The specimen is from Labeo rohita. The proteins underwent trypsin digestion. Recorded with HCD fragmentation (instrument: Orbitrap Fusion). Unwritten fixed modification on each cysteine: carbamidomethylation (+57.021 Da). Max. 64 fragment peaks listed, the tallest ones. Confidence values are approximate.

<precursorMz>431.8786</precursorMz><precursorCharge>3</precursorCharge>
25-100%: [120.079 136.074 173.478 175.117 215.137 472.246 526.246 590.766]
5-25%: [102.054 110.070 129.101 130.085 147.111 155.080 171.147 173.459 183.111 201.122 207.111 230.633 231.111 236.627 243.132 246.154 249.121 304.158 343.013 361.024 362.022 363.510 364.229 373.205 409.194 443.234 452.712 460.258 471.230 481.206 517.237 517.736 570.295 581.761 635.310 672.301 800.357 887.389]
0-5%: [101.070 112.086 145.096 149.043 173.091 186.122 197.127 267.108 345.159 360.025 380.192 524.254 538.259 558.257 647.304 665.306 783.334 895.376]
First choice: LEFSQNDRER
Match confidence: confident, 99%
Alternatives: -
Modifications: none | Molecular formula: C53H84N18O20 | Theoretical neutral mass: 1292.6109 Da | Mass error: +2.3 ppm | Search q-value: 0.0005 | Residues the ladder does not order: Q5-D7
Assigned peaks:
ion	m/z
y1	175.117
y2	304.158
y3	460.258
y3^2+	230.633
y6^2+	409.194
y7^2+	452.712
y8^2+	526.246
y9^2+	590.766
b2	243.132
y3-17	443.234
y4-17	558.257
y5-17	672.301
y6-17	800.357
y7-17	887.389
y8-18^2+	517.237
y8-17^2+	517.736
y9-18^2+	581.761
a2	215.137
precursor^2+	647.304
imm(Q)	101.070
imm(E)	102.054
imm(R-17)	112.086
imm(F)	120.079